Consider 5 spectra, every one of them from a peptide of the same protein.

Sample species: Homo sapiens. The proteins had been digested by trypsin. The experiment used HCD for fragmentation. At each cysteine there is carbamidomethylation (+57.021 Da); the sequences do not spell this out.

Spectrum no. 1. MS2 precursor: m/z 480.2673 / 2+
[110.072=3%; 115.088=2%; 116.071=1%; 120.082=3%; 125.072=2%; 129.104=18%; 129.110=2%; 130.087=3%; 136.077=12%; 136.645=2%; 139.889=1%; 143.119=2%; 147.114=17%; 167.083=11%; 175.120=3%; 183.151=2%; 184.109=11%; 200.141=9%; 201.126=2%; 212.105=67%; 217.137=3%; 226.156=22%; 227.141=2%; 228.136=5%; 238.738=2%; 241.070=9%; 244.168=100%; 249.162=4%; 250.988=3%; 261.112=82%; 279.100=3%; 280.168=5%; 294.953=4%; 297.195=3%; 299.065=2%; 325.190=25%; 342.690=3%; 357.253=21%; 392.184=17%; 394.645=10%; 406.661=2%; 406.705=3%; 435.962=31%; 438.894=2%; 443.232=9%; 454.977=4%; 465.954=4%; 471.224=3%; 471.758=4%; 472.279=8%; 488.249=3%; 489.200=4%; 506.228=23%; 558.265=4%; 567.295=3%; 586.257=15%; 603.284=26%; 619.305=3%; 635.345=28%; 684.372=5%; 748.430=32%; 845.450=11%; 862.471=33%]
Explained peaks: 147.114 y1, 244.168 y2, 357.253 y3, 472.279 y4, 635.345 y5, 748.430 y6, 862.471 y7, 212.105 b2, 325.190 b3, 603.284 b5, 129.104 y1-H2O, 130.087 y1-NH3, 226.156 y2-H2O, 227.141 y2-NH3, 845.450 y7-NH3, 471.224 b4-NH3, 586.257 b5-NH3, 184.109 a2, 297.195 a3, 471.758 p-NH3++, 200.141 internal-NI-CO, 228.136 internal-NI, 279.100 internal-YD, 392.184 internal-IYD, 506.228 internal-NIYD, 136.077 immonium Y
Suggested sequence: PNIYDIPK - firm

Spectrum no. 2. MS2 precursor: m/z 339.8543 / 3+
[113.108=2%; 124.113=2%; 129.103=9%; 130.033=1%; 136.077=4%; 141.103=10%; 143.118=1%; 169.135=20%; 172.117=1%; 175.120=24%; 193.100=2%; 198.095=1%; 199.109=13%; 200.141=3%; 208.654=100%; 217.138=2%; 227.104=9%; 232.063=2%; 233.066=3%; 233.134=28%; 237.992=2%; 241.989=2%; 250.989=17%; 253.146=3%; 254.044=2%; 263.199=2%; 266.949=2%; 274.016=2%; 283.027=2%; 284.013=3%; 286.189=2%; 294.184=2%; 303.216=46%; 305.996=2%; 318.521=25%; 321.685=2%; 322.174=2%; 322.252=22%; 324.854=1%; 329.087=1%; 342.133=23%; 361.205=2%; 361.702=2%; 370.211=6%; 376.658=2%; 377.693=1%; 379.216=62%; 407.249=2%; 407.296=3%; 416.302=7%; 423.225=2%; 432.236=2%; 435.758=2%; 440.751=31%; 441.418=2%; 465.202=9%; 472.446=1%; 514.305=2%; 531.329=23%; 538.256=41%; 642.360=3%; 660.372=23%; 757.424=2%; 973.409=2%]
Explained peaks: 175.120 y1, 303.216 y2, 416.302 y3, 208.654 y3++, 531.329 y4, 660.372 y5, 757.424 y6, 379.216 y6++, 253.146 y6+++, 435.758 y7++, 286.189 y2-NH3, 200.141 y3-NH3++, 514.305 y4-NH3, 642.360 y5-H2O, 321.685 y5-H2O++, 322.174 y5-NH3++, 370.211 y6-H2O++, 294.184 b3-CH4SO, 423.225 b4-CH4SO, 538.256 b5-CH4SO, 233.134 a2, 318.521 p-CH4SO+++, 199.109 internal-PE-CO, 227.104 internal-PE, 342.133 internal-PED
Suggested sequence: M(ox)LPEDIKR - firm

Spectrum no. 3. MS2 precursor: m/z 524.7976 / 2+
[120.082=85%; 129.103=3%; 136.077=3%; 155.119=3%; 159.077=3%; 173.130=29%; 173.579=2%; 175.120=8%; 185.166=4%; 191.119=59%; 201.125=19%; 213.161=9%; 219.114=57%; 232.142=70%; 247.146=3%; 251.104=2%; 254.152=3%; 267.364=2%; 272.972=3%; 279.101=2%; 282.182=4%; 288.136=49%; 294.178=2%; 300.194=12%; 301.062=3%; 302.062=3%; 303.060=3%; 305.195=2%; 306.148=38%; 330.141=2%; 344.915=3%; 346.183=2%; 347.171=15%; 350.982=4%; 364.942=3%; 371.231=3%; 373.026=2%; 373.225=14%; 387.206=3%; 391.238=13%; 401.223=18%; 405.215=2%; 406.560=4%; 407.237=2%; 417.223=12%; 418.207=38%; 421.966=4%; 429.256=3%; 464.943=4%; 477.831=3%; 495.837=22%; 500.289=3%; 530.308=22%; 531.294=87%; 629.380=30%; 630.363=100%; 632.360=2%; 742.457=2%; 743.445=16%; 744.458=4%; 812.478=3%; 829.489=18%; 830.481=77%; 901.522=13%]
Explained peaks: 175.120 y1, 232.142 y2, 347.171 y3, 418.207 y4, 531.294 y5, 630.363 y6, 743.445 y7, 830.481 y8, 901.522 y9, 219.114 b2, 306.148 b3, 330.141 y3-NH3, 812.478 y8-H2O, 288.136 b3-H2O, 401.223 b4-H2O, 500.289 b5-H2O, 191.119 a2, 159.077 internal-AS, 173.130 internal-SI-CO, 185.166 internal-IV-CO, 201.125 internal-SI, 213.161 internal-IV, 282.182 internal-SIV-H2O, 300.194 internal-SIV, 371.231 internal-ASIV, 120.082 immonium F
Suggested sequence: FASIVIAN(deam)GR - firm

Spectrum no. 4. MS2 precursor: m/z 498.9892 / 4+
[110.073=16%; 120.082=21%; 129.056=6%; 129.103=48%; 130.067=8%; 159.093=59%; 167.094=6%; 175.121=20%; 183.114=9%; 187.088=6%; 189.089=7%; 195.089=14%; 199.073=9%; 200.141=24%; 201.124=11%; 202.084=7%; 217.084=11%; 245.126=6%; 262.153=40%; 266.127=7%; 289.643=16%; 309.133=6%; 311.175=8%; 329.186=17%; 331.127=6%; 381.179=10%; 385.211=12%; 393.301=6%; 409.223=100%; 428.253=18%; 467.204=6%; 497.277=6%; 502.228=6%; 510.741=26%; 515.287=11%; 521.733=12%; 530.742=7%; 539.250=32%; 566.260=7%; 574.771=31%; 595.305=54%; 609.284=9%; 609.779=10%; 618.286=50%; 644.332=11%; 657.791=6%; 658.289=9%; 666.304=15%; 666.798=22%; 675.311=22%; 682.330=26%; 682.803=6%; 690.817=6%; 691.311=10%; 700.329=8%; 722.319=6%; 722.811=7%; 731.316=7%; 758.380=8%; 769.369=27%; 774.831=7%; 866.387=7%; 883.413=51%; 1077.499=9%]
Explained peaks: 175.121 y1, 262.153 y2, 409.223 y3, 595.305 y4, 682.330 y5, 769.369 y6, 883.413 y7, 510.741 y8++, 1077.499 y9, 539.250 y9++, 574.771 y10++, 618.286 y11++, 675.311 y12++, 200.141 b2, 329.186 b3, 428.253 b4, 515.287 b5, 644.332 b6, 758.380 b7, 245.126 y2-NH3, 289.643 y4-NH3++, 502.228 y8-NH3++, 530.742 y9-NH3++, 566.260 y10-NH3++, 609.284 y11-H2O++, 609.779 y11-NH3++, 666.304 y12-H2O++, 666.798 y12-NH3++, 731.316 y13-NH3++, 774.831 y14-NH3++, 183.114 b2-NH3, 311.175 b3-H2O, 497.277 b5-H2O, 690.817 b14-H2O++, 691.311 b14-NH3++, 167.094 internal-GH-CO, 189.089 internal-SE-CO, 195.089 internal-GH, 199.073 internal-SE-H2O, 202.084 internal-NS, 217.084 internal-SE, 266.127 internal-AGH, 309.133 internal-GHN, 331.127 internal-SEN, 110.073 immonium H, 120.082 immonium F, 159.093 immonium W
Suggested sequence: AKEVSENSAGHNSSWFSR - firm

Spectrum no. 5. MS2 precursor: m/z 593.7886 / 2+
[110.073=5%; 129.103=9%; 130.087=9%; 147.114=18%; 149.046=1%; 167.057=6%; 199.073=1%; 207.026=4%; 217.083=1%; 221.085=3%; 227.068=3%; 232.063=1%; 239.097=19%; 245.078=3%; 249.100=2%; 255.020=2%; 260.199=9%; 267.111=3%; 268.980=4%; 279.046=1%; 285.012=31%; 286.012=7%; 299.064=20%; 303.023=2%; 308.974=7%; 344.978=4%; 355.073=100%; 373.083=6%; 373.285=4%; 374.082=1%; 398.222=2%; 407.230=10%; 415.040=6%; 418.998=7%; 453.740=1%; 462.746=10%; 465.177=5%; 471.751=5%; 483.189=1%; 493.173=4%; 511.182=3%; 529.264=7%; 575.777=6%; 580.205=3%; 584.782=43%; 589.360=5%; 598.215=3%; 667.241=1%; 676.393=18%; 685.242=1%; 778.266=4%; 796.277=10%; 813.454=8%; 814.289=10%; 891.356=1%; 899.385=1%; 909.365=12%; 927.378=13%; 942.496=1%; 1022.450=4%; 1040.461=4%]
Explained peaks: 147.114 y1, 260.199 y2, 373.285 y3, 589.360 y5, 676.393 y6, 813.454 y7, 407.230 y7++, 942.496 y8, 471.751 y8++, 529.264 y9++, 245.078 b2, 511.182 b4, 598.215 b5, 685.242 b6, 814.289 b7, 927.378 b8, 1040.461 b9, 129.103 y1-H2O, 130.087 y1-NH3, 398.222 y7-H2O++, 462.746 y8-H2O++, 227.068 b2-H2O, 493.173 b4-H2O, 580.205 b5-H2O, 667.241 b6-H2O, 796.277 b7-H2O, 909.365 b8-H2O, 1022.450 b9-H2O, 217.083 a2, 483.189 a4, 899.385 a8, 584.782 p-H2O++, 249.100 internal-EH-H2O, 267.111 internal-EH, 110.073 immonium H
Suggested sequence: EDEHSSELLK - firm

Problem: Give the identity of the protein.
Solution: Cas scaffolding protein family member 4 (CASS4, Q9NQ75).

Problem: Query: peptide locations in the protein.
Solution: PNIYDIPK (347-354), AKEVSENSAGHNSSWFSR (369-386), MLPEDIKR (568-575), FASIVIANGR (576-585), EDEHSSELLK (633-642).

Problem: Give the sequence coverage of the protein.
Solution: 54 of the 786 residues, or 7%.